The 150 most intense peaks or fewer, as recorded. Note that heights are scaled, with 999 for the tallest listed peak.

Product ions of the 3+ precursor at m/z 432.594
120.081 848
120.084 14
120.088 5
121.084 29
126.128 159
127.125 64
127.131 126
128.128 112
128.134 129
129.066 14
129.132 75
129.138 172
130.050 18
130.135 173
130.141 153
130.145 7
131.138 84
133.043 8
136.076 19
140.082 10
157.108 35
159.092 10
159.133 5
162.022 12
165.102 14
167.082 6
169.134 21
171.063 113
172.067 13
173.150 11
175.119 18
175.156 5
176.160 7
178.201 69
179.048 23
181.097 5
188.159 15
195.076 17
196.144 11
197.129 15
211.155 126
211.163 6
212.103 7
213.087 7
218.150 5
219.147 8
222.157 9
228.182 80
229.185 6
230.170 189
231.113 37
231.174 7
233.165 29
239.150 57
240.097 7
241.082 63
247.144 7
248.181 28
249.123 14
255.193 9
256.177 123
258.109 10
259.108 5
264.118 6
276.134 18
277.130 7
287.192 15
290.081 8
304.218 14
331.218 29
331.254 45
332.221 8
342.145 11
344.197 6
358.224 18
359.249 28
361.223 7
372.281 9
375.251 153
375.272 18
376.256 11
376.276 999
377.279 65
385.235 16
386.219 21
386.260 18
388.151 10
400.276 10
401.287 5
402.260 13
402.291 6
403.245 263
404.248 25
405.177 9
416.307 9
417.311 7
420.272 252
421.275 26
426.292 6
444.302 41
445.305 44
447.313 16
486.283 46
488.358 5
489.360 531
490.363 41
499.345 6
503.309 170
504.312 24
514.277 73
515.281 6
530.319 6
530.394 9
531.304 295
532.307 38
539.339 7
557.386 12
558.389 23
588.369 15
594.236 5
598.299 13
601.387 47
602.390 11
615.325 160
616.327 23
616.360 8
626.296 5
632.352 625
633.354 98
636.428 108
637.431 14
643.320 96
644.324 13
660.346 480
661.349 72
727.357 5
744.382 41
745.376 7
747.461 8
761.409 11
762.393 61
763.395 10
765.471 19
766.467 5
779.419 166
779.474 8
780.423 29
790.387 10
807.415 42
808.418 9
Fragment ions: y1 +K[+229.1629] at 376.276; y2 +I at 489.360; y3 +F at 636.428; y4 +E at 765.471; b2 +RV at 256.177; b3 +F at 403.245; b4 +Q at 531.304; b5 +E at 660.346; b6 +F at 807.415; y1-17 at 359.249; y4-18 at 747.461; b2-17 at 239.150; b2-17^2 at 120.081; b3-18 at 385.235; b3-17 at 386.219; b4-17 at 514.277; b5-17 at 643.320; b6-17 at 790.387; a2 at 228.182; a3 at 375.251; a4 at 503.309; a5 at 632.352; a6 at 779.419; internal VF-28 at 219.147; internal QE-18 at 240.097; internal VF at 247.144; internal QE at 258.109; internal FQ at 276.134; internal FQE at 405.177; tag ion at 230.170; tag reporter at 126.128; tag reporter at 127.125; tag reporter at 127.131; tag reporter at 128.128; tag reporter at 128.134; tag reporter at 129.132; tag reporter at 129.138; tag reporter at 130.135; tag reporter at 130.141; tag reporter at 130.145; tag reporter at 131.138; a2+i at 229.185; tag ion+i at 231.174; a3+i at 376.256; y1+i at 377.279; b3+i at 404.248; y2+i at 490.363; a4+i at 504.312; b4-17+i at 515.281; b4+i at 532.307; a5+i at 633.354; y3+i at 637.431; b5-17+i at 644.324; b5+i at 661.349; a6+i at 780.423; b6+i at 808.418
Call: RVFQEFIK[+229.1629]
Assignment confidence: 99%
Formula: C59[13C]4H99N14[15N]O14; Calculated mass: 1294.7600 Da; Source protein: Annexin A6 (Anxa6, P14824); Protein positions: 561-568; Neutral mass: 1294.760 Da

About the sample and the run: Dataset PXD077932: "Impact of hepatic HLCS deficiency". Taxon: Mus musculus. Sample details: run type: fraction series; material: liver; genotype: Hlcs floxed; time: 24 h fasted; tmt mix: eGFP-injected control and iCre-injected Hlcs liver knockout; fraction: 2. Protease for the digest: trypsin. MS2 spectra: HCD, acquired on Orbitrap Fusion Lumos.